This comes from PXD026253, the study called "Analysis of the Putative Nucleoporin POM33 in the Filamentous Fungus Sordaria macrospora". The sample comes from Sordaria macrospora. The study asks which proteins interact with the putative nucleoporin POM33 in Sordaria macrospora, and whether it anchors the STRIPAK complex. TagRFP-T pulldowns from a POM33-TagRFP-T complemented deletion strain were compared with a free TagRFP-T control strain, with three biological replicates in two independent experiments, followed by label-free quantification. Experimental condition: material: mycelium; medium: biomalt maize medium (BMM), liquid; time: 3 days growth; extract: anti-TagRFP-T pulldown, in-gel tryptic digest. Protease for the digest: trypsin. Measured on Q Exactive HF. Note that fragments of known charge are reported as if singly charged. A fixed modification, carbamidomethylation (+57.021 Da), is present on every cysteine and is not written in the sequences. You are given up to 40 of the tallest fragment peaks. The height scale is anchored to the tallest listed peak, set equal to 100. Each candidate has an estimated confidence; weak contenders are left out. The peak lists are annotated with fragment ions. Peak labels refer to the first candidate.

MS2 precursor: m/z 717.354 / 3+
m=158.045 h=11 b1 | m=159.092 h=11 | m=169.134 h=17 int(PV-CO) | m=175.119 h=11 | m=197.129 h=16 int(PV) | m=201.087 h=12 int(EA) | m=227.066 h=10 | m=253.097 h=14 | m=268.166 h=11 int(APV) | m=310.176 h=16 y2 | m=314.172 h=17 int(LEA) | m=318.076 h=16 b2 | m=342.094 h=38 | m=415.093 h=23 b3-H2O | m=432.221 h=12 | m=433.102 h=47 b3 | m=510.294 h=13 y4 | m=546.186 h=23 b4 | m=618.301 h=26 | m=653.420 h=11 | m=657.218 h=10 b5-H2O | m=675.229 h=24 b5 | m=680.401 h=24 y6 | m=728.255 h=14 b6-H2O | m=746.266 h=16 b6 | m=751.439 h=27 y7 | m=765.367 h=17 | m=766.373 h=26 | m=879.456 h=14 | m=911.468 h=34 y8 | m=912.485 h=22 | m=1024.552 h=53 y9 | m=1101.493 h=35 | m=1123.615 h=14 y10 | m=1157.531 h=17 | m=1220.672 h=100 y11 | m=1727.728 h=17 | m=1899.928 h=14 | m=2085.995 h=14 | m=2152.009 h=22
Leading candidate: [Formyl]-ECDLEAIAPVLCAGITVYK
Confidence: 90%
Bond coverage: 14 of 18 | Protein match: alcohol dehydrogenase (SMACR_02442, A0A8S8ZTK0) | Protein positions: 146-164 | Precursor neutral mass: 2149.040 Da | Stretches of unproven order: I7-A8, G14-I15, T16-V17, Y18-K19